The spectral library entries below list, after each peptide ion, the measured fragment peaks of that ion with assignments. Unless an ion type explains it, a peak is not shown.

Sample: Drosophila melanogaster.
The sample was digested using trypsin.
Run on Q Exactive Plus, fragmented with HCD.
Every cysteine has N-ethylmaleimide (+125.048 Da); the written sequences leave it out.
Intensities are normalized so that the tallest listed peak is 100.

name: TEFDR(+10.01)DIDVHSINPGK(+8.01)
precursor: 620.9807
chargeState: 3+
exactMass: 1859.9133
msms:
  - [1002.44, 100, "b8"]
  - [430.25, 72, "y8++"]
  - [623.36, 61, "y6"]
  - [380.71, 49, "y7++"]
  - [776.87, 39, "b13++"]
  - [1101.51, 38, "b9"]
  - [309.20, 36, "y3"]
  - [614.98, 27, "prec-H2O+++"]
  - [137.12, 20, "y1-H2O"]
  - [155.13, 18, "y1"]
  - [815.92, 17, "y14++"]
  - [203.10, 17, "a2"]
  - [760.42, 16, "y7"]
  - [237.13, 16, "int. VH"]
  - [421.24, 16, "y8-H2O++"]
  - [663.30, 15, "b11++"]
  - [853.90, 15, "b15++"]
  - [774.33, 15, "b6"]
  - [231.10, 14, "b2"]
  - [536.33, 11, "y5"]
  - [710.84, 9, "b12-H2O++"]
  - [423.24, 9, "y4"]
  - [654.30, 8, "b11-H2O++"]
  - [371.71, 8, "y7-H2O++"]
  - [212.15, 8, "y2"]
  - [684.87, 7, "y12++"]
  - [719.85, 7, "b12++"]
  - [767.86, 6, "b13-H2O++"]
  - [291.19, 5, "y3-H2O"]
  - [807.40, 5, "y14-NH3++"]
  - [501.73, 5, "b8++"]
  - [452.22, 4, "int. HSIN"]
  - [845.40, 3, "b15-NH3++"]
  - [887.41, 3, "b7"]
  - [209.14, 3, "int. VH-CO"]
  - [406.22, 3, "y4-NH3"]
  - [806.91, 3, "y14-H2O++"]
  - [324.17, 3, "int. VHS"]
  - [859.49, 3, "y8"]
  - [825.39, 2, "b14++"]
  - [984.42, 2, "b8-H2O"]
  - [201.12, 2, "int. SI"]
  - [487.76, 2, "y9++"]
  - [225.10, 2, "int. HS"]
  - [974.52, 2, "y9"]
  - [194.14, 2, "y2-H2O"]
  - [510.25, 2, "int. DR(+10.01)DI"]
  - [212.10, 2, "int. NP"]
Confidence: confident, 99%

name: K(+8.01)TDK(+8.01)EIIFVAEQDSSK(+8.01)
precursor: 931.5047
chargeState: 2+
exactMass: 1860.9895
msms:
  - [922.50, 100, "prec-H2O++"]
  - [1018.49, 82, "y9"]
  - [772.36, 74, "y7"]
  - [1131.58, 64, "y10"]
  - [844.51, 56, "b7"]
  - [731.43, 47, "b6"]
  - [1090.65, 43, "b9"]
  - [1244.66, 41, "y11"]
  - [871.43, 38, "y8"]
  - [489.30, 37, "b4"]
  - [329.19, 35, "y3"]
  - [353.19, 34, "b3"]
  - [1373.70, 32, "y12"]
  - [863.45, 32, "y15++"]
  - [991.58, 30, "b8"]
  - [137.12, 27, "y1-H2O"]
  - [1509.81, 27, "y13"]
  - [600.33, 26, "b5-H2O"]
  - [618.34, 25, "b5"]
  - [572.28, 25, "y5"]
  - [701.32, 21, "y6"]
  - [1533.81, 17, "b13"]
  - [1161.69, 15, "b10"]
  - [713.42, 14, "b6-H2O"]
  - [854.44, 14, "b15++"]
  - [812.92, 13, "y14++"]
  - [444.22, 12, "y4"]
  - [1290.73, 11, "b11"]
  - [826.50, 9, "b7-H2O"]
  - [1624.85, 9, "y14"]
  - [755.41, 8, "y13++"]
  - [242.16, 8, "y2"]
  - [252.14, 7, "int. DK(+8.01)"]
  - [471.29, 5, "b4-H2O"]
  - [845.93, 5, "b15-NH3++"]
  - [1418.79, 5, "b12"]
  - [1725.90, 5, "y15"]
  - [1001.47, 4, "y9-NH3"]
  - [1072.63, 4, "b9-H2O"]
  - [201.09, 4, "int. AE"]
  - [238.16, 4, "b2"]
  - [482.23, 4, "int. TDK(+8.01)E"]
  - [845.44, 4, "b15-H2O++"]
  - [816.52, 4, "a7"]
  - [335.18, 4, "b3-H2O"]
Confidence: confident, 99%

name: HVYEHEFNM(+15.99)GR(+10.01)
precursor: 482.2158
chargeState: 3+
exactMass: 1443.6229
msms:
  - [110.07, 100, "immonium H"]
  - [460.88, 64, "prec-CH4SO+++"]
  - [333.65, 41, "b5++"]
  - [398.18, 38, "b6++"]
  - [209.14, 32, "a2"]
  - [586.30, 26, "y5-CH4SO"]
  - [529.24, 25, "b4"]
  - [237.13, 25, "b2"]
  - [650.30, 22, "y5"]
  - [604.76, 15, "y9++"]
  - [503.23, 15, "y4"]
  - [779.34, 14, "y6"]
  - [715.34, 14, "y6-CH4SO"]
  - [102.06, 14, "immonium E"]
  - [439.23, 14, "y4-CH4SO"]
  - [458.70, 14, "y7++"]
  - [136.08, 12, "immonium Y"]
  - [622.29, 12, "y10-CH4SO++"]
  - [120.08, 11, "immonium F"]
  - [654.29, 11, "y10++"]
  - [572.76, 10, "y9-CH4SO++"]
  - [476.21, 10, "prec-H2O+++"]
  - [426.70, 9, "y7-CH4SO++"]
  - [666.30, 8, "b5"]
  - [185.13, 8, "y1"]
  - [242.15, 6, "y2"]
  - [267.11, 5, "int. EH"]
  - [430.17, 5, "int. YEH"]
  - [471.71, 5, "b7++"]
  - [325.19, 4, "y3-CH4SO"]
  - [638.31, 4, "a5"]
  - [528.73, 4, "b8++"]
  - [239.11, 3, "int. EH-CO"]
  - [400.20, 3, "b3"]
  - [249.10, 3, "int. EH-H2O"]
  - [389.19, 3, "y3"]
  - [523.22, 3, "y8++"]
  - [501.25, 3, "a4"]
  - [235.14, 2, "int. VY-CO"]
  - [852.40, 2, "y7-CH4SO"]
  - [263.14, 2, "int. VY"]
Confidence: confident, 99%

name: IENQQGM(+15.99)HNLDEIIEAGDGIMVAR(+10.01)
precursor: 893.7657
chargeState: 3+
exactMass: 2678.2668
msms:
  - [828.43, 100, "y8"]
  - [1028.51, 98, "y10"]
  - [899.47, 82, "y9"]
  - [713.31, 69, "b12++"]
  - [1141.59, 56, "y11"]
  - [656.38, 39, "y6"]
  - [769.85, 33, "b13++"]
  - [704.80, 24, "b12-NH3++"]
  - [648.79, 21, "b11++"]
  - [486.27, 19, "y4"]
  - [771.41, 19, "y7"]
  - [243.13, 18, "b2"]
  - [1538.69, 17, "b13"]
  - [1425.60, 16, "b12"]
  - [215.14, 13, "a2"]
  - [761.34, 11, "b13-NH3++"]
  - [185.13, 10, "y1"]
  - [704.30, 9, "b12-H2O++"]
  - [256.16, 9, "y2"]
  - [1010.49, 9, "y10-H2O"]
  - [314.17, 8, "int. IEA"]
  - [355.23, 8, "y3"]
  - [1296.57, 7, "b11"]
  - [1254.68, 7, "y12"]
  - [199.18, 7, "int. II-CO"]
  - [640.28, 6, "b11-NH3++"]
  - [760.85, 6, "b13-H2O++"]
  - [358.16, 6, "int. LDE"]
  - [890.91, 5, "b15++"]
  - [1181.54, 5, "b10"]
  - [826.40, 5, "b14++"]
  - [1383.72, 5, "y13"]
  - [227.18, 5, "int. II"]
  - [599.36, 5, "y5"]
  - [356.22, 4, "int. EII"]
  - [613.29, 4, "b5"]
  - [243.11, 4, "int. NQ"]
  - [245.08, 4, "int. DE"]
Confidence: confident, 98%

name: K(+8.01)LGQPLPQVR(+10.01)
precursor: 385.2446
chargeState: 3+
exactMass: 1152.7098
msms:
  - [509.31, 100, "y4"]
  - [86.10, 52, "immonium L/I"]
  - [435.28, 47, "b4"]
  - [532.33, 20, "b5"]
  - [418.25, 16, "b4-NH3"]
  - [395.23, 9, "y3-NH3"]
  - [255.16, 8, "y4++"]
  - [266.67, 5, "b5++"]
  - [226.12, 5, "int. QP"]
  - [185.13, 5, "y1"]
  - [412.25, 3, "y3"]
  - [325.19, 2, "int. PQV"]
  - [84.05, 2, "immonium Q-NH3"]
  - [284.20, 2, "y2"]
  - [218.14, 2, "b4++"]
  - [515.31, 2, "b5-NH3"]
  - [645.42, 2, "b6"]
  - [299.17, 1, "int. LGQ"]
  - [396.23, 1, "int. LGQP"]
  - [719.44, 1, "y6"]
Confidence: confident, 99%